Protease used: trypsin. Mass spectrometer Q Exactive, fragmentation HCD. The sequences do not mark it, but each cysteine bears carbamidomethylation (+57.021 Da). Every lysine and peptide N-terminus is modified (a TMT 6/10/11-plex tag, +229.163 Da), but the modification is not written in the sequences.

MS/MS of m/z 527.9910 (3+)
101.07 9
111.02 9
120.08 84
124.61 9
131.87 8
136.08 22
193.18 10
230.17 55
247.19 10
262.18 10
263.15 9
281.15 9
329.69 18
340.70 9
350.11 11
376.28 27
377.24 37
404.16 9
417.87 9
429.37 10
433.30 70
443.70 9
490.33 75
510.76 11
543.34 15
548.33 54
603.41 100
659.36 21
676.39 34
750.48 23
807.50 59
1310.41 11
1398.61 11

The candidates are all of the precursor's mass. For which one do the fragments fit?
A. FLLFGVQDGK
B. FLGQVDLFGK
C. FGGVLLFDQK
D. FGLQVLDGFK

A; FLLFGVQDGK.

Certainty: confident, 99%
Annotation:
603.41,b3
120.08,immonium F
490.33,b2
433.30,y2
807.50,b5
230.17,whole tag
548.33,y3
377.24,b1
676.39,y4
376.28,y1
750.48,b4
659.36,y4-NH3
329.69,y4-H2O^2+
101.07,immonium Q